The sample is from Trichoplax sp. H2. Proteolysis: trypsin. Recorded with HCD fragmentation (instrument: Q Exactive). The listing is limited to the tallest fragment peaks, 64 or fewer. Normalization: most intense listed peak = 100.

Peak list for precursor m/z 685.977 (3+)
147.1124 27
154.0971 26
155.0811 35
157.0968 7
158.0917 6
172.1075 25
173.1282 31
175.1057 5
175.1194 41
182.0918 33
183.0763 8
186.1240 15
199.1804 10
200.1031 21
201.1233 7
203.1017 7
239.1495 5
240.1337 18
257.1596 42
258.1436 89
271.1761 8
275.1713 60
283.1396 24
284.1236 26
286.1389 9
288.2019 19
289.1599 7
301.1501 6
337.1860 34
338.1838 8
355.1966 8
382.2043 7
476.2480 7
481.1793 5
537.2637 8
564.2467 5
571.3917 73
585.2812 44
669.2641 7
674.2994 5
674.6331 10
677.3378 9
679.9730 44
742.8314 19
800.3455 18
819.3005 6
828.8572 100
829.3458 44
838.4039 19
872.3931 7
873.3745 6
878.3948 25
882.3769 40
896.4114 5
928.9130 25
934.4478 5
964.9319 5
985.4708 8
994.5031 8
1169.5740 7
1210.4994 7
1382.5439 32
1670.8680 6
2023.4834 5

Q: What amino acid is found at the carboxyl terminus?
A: Lysine (K)

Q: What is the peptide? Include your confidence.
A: QATVGDC[Carbamidomethyl]NTDRPGFFDQK (confidence 99%)

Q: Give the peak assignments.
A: 147.1124 -> y1 +K, 275.1713 -> y2 +Q, 537.2637 -> y4 +FD, 838.4039 -> y7 +PGF, 994.5031 -> y8 +R, 742.8314 -> y12^2, 800.3455 -> y13^2 +D, 828.8572 -> y14^2 +G, 878.3948 -> y15^2 +V, 928.9130 -> y16^2 +T, 200.1031 -> b2 +QA, 301.1501 -> b3 +T, 257.1596 -> y2-18, 258.1436 -> y2-17, 182.0918 -> b2-18, 183.0763 -> b2-17, 283.1396 -> b3-18, 284.1236 -> b3-17, 382.2043 -> b4-18, 882.3769 -> b16-18^2, 172.1075 -> a2, 679.9730 -> precursor-18^3, 155.0811 -> int(PG), 157.0968 -> int(VG), 173.1282 -> int(TV-28), 201.1233 -> int(TV), 564.2467 -> int(PGFFD)